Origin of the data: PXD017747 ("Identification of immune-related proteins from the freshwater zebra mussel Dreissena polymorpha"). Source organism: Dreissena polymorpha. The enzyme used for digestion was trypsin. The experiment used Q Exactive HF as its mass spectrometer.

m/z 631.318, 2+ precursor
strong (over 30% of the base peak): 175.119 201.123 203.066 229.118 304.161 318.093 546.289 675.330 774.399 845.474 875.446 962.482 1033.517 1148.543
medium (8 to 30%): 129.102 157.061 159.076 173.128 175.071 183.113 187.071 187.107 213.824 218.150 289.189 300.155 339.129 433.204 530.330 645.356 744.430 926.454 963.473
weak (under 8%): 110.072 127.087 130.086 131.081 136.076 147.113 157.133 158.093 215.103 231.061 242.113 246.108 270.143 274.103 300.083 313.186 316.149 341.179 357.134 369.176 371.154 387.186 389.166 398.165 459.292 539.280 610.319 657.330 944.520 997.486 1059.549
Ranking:
1. IDASTVEIEER: 0.99
Theoretical neutral mass: 1260.6198 Da; Share of listed intensity explained: 55%; Bonds covered: 10 of 10; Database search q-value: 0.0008; Protein: Septin (DPMN_013762, A0A9D4N610)
Fragment assignments: 131.081: internal-AS-CO | 158.093: y1-NH3 | 159.076: internal-AS | 175.119: y1 | 187.071: internal-DA | 201.123: a2 | 229.118: b2 | 274.103: internal-DAS | 300.155: b3 | 304.161: y2 | 369.176: b4-H2O | 387.186: b4 | 433.204: y3 | 546.289: y4 | 675.330: y5 | 774.399: y6 | 875.446: y7 | 962.482: y8 | 1033.517: y9 | 1148.543: y10
Further peaks fit a co-eluting peptide: SDDVTVDAGLAAK (2+), giving 147.113: y1 | 203.066: b2 | 218.150: y2 | 289.189: y3 | 318.093: b3 | 459.292: y5 | 530.330: y6 | 645.356: y7 | 744.430: y8 | 845.474: y9